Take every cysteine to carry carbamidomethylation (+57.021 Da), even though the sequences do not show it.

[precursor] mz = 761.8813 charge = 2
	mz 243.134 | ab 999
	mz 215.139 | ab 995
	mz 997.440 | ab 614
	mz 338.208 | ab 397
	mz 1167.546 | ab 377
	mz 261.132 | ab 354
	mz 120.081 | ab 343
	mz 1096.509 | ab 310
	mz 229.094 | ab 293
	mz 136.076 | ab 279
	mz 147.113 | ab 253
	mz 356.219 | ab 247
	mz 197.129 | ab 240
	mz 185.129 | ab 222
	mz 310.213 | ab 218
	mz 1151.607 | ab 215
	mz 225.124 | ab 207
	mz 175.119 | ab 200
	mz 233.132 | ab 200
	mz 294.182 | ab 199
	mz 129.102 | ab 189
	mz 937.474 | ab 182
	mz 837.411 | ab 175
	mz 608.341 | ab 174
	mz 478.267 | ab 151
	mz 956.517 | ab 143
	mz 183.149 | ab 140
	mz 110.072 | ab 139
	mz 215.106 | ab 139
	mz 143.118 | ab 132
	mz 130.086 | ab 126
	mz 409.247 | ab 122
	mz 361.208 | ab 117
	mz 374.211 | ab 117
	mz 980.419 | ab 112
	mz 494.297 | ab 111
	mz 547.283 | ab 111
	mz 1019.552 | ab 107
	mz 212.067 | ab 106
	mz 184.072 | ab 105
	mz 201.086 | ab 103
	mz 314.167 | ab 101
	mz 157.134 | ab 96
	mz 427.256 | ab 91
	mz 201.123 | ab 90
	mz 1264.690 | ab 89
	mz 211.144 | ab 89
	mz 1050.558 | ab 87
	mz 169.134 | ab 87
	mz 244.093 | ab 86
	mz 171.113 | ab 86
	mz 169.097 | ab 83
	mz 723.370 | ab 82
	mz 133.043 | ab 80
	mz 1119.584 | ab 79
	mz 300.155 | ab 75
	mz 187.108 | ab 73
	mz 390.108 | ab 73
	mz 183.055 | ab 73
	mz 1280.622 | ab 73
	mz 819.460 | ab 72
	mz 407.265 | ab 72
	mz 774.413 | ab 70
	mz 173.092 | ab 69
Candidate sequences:
  ELIAVCNDNSLFK | 99%
Modified residues: only the fixed ones
Matched intensity: 60%
Cleavages seen: 11 of 12
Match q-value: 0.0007
Neutral mass: 1521.748 Da
Identified fragments:
- 120.081: imm. F
- 129.102: y1-H2O
- 130.086: y1-NH3
- 133.043: imm. C(cam)
- 143.118: int(AV-CO)
- 147.113: y1
- 157.134: int(IA-CO)
- 171.113: int(AV)
- 185.129: int(IA)
- 201.123: int(SL)
- 215.139: a2
- 225.124: b2-H2O
- 243.134: b2
- 294.182: y2
- 338.208: b3-H2O
- 356.219: b3
- 390.108: int(CND)
- 407.265: y3
- 409.247: b4-H2O
- 427.256: b4
- 494.297: y4
- 608.341: y5
- 723.370: y6
- 837.411: y7
- 980.419: y8-NH3
- 997.440: y8
- 1096.509: y9
- 1167.546: y10
- 1280.622: y11

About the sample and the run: Species in the dataset: Spodoptera frugiperda and Trichoplusia ni. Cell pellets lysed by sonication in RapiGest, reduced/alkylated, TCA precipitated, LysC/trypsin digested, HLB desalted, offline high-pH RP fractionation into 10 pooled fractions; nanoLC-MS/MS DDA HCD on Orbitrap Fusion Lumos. Sample conditions: strain: Sf21; material: cells; extract: tryptic peptides, high pH reversed-phase prefractionated; method: MaxQuant Andromeda peak list, HCD FTMS. Digested with trypsin. Fragment peaks have been charge-reduced to 1+ wherever their charge could be determined.